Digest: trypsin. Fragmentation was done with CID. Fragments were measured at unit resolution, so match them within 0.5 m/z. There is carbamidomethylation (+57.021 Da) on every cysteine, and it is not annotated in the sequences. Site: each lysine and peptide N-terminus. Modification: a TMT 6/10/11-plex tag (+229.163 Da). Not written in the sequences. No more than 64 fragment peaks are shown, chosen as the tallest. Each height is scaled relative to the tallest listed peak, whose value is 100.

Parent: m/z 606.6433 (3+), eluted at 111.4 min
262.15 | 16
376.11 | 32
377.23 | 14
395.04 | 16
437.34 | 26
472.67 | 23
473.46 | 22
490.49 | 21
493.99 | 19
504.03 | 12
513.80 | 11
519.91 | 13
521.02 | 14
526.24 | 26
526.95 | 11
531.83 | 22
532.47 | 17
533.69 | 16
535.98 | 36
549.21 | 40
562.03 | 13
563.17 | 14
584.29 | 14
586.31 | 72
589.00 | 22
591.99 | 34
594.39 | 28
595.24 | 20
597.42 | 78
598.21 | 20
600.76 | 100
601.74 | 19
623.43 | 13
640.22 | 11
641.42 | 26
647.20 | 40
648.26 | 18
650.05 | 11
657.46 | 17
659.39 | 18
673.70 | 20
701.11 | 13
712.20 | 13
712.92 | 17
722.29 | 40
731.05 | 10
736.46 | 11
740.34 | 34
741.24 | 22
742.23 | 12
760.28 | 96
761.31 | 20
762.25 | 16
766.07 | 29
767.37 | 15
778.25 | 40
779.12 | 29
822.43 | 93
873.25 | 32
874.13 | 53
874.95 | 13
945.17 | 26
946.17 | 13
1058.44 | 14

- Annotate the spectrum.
  395.04 is y3, 472.67 is b8(2+), 549.21 is b3, 586.31 is b10(2+), 600.76 is precursor-18(3+), 647.20 is y5, 648.26 is y5 13C, 712.20 is b12(2+), 760.28 is y6 or b6, 822.43 is b14(2+), 873.25 is b7, 874.13 is y7, 874.95 is y7 13C, 945.17 is y8, 946.17 is y8 13C, 1058.44 is y9 or b9

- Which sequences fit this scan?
  DGFPGGLANLDHYGR [99%]

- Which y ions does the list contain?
  y3, y5, y7 and y8.

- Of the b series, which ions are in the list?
  b3, b7, b8, b10, b12 and b14.